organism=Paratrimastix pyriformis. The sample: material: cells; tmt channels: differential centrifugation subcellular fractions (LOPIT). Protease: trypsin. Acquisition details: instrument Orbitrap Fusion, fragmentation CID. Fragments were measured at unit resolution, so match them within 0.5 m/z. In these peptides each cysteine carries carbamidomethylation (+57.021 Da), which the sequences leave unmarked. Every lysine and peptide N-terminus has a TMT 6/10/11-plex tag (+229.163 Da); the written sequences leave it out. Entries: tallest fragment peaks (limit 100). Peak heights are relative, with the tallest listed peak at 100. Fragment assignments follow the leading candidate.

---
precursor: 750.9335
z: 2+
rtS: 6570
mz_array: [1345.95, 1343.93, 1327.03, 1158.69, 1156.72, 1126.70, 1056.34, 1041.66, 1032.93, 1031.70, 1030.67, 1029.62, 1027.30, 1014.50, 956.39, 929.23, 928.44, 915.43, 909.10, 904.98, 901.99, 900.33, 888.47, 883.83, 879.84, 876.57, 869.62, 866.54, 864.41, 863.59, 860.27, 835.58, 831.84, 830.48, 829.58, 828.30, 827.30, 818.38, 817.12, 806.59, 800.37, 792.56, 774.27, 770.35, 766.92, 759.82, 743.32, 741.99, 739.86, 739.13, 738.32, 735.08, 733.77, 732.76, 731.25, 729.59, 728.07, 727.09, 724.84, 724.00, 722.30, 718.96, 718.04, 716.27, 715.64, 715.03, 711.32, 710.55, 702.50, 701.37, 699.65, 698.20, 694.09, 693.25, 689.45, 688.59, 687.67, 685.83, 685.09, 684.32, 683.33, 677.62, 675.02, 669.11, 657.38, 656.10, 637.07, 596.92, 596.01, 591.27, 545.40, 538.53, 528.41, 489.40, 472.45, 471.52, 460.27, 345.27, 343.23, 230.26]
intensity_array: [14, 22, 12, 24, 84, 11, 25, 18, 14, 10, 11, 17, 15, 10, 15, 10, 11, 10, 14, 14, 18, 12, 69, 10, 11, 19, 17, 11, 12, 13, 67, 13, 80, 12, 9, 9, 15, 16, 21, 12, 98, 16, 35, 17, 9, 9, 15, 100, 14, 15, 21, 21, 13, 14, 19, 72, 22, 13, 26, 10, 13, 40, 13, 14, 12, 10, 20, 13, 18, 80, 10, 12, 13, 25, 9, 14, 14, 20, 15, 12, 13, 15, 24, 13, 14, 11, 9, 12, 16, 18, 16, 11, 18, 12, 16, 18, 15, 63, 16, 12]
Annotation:
741.99	precursor-H2O(2+)
800.37	b5
1156.72	b8
701.37	y6
345.27	y3
1158.69	y10
702.50	y6 M+1
1041.66	b7
471.52	b2
343.23	b1
460.27	y4
928.44	b6
Possible identities:
1) LQTLDQLN(deam)GLR	99%
Molecular formula: C62[13C]4H114N17[15N]O21 | Theoretical neutral mass: 1499.8510 Da | Explained intensity: 26% | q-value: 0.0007 | Protein match: Helicase ATP-binding domain-containing protein (PAPYR_4963, A0ABQ8UIV7) | Location: 1442-1452 | Taxon: Paratrimastix pyriformis